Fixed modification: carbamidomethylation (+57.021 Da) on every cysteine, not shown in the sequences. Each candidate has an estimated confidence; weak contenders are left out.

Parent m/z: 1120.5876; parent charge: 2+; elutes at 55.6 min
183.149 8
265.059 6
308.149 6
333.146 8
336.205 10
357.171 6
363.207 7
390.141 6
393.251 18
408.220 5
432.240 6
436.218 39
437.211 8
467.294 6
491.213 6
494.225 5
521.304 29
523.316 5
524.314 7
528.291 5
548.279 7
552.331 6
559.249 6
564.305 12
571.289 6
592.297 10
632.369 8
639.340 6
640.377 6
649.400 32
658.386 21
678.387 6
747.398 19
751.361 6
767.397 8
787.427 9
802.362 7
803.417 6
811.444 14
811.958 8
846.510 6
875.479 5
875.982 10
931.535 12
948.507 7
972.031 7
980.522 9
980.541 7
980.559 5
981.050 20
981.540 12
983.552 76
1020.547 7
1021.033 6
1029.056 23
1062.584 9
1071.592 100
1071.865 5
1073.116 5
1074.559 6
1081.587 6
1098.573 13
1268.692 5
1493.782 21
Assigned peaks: [(265.059, "internal S(+79.97)P"), (393.251, "b4-H3PO4"), (467.294, "internal PIQK"), (521.304, "b5-H3PO4"), (640.377, "y5-H2O"), (649.400, "b6-H3PO4"), (658.386, "y5"), (678.387, "b13-H3PO4++"), (747.398, "y13++"), (787.427, "y6"), (811.444, "y14++"), (875.479, "y15++"), (875.982, "y15++ 13C"), (931.535, "b9-H3PO4"), (972.031, "y17-NH3++"), (980.541, "y17++"), (983.552, "y8"), (1071.592, "prec-H3PO4++"), (1098.573, "y9"), (1493.782, "y13")]
Best match: IS(+79.97)PIQKPQGLDPVEILQER
Confidence: 0.99
Error: -0.3 ppm | Matched intensity: 53% | Cleavages seen: 8 of 18 | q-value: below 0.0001 | Precursor neutral mass: 2239.161 Da | Residues the ladder does not order: I1-S2, P3-I4, P7-L10, P12-V13, I15-R19

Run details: Species of origin: Homo sapiens. The digest was prepared with trypsin. Instrument | autoflex.